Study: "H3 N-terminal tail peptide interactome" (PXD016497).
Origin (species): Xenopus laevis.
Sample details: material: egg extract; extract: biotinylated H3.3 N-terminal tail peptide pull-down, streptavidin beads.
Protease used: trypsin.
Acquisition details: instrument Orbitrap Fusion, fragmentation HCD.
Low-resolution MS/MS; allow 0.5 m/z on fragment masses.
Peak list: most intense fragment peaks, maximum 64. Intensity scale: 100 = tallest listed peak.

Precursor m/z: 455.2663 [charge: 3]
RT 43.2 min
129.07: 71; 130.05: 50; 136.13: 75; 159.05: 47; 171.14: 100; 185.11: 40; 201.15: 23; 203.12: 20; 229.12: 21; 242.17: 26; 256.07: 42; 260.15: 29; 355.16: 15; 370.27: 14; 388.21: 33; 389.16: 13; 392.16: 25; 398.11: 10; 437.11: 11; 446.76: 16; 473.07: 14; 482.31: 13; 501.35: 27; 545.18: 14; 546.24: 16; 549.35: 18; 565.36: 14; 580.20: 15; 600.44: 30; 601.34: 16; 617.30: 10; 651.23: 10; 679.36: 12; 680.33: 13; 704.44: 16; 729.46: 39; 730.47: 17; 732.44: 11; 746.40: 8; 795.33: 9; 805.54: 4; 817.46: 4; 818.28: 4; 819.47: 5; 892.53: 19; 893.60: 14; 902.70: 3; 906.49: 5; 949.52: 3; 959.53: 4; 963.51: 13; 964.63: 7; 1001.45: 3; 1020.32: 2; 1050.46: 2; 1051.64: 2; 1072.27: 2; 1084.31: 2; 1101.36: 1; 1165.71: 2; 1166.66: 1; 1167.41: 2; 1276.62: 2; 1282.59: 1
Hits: {"VVDSAYEVIKLK": "firm"}
Modifications: none
Monoisotopic mass: 1362.7759 Da
Backbone bonds with an ion: 8 of 11
Order taken from the database: D3-S4, L11-K12
Assignments:
260.15,y2
388.21,y3
501.35,y4
600.44,y5
729.46,y6
892.53,y7
446.76,y7++
963.51,y8
482.31,y8++
1165.71,y10
129.07,y1-H2O
242.17,y2-H2O
370.27,y3-H2O
617.30,b6-H2O
746.40,b7-H2O
171.14,a2
136.13,imm. Y
730.47,y6 M+1
964.63,y8 M+1
1166.66,y10 M+1